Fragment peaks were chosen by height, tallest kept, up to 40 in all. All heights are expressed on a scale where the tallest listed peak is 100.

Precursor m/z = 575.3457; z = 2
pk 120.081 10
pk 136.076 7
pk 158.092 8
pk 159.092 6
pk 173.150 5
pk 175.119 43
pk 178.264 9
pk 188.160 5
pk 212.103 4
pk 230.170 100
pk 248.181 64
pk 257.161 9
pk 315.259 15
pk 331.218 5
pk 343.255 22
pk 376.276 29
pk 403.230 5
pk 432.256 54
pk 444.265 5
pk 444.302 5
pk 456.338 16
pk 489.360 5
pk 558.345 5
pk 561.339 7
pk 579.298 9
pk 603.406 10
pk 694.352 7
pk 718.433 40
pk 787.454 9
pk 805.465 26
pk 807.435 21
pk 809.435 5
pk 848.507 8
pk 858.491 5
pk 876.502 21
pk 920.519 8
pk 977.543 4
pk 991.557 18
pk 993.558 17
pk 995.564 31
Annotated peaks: 120.081 (F immonium), 158.092 (y(1)-NH3), 175.119 (y(1)), 230.170 (cleaved tag), 257.161 (y(2)-NH3), 315.259 (a(1)), 343.255 (b(1)), 432.256 (y(4)), 456.338 (b(2)), 603.406 (b(3)), 694.352 (y(6)), 718.433 (b(4)), 787.454 (b(5)-H2O), 805.465 (b(5)), 807.435 (y(7)), 848.507 (a(6)), 858.491 (b(6)-H2O), 876.502 (b(6))
Candidate: (tmt)-ILFDSAVR
Estimated confidence: firm
Elemental formula: C50[13C]4H89N12[15N]O14; Calculated monoisotopic mass: 1148.6756 Da; Precursor mass error: +1.0 ppm; Share of listed intensity explained: 62%; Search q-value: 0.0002; Species: Cricetulus griseus; Neutral mass: 1148.677 Da; Stretches of unproven order: none

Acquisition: Origin (species): Cricetulus griseus. Recorded for this sample: tmt channels: CHO-K1-IgG cells, CHL-YN-IgG cells, lung tissue (triplicates); fraction: 12. enzyme=trypsin. Instrument: Orbitrap Fusion Lumos, HCD.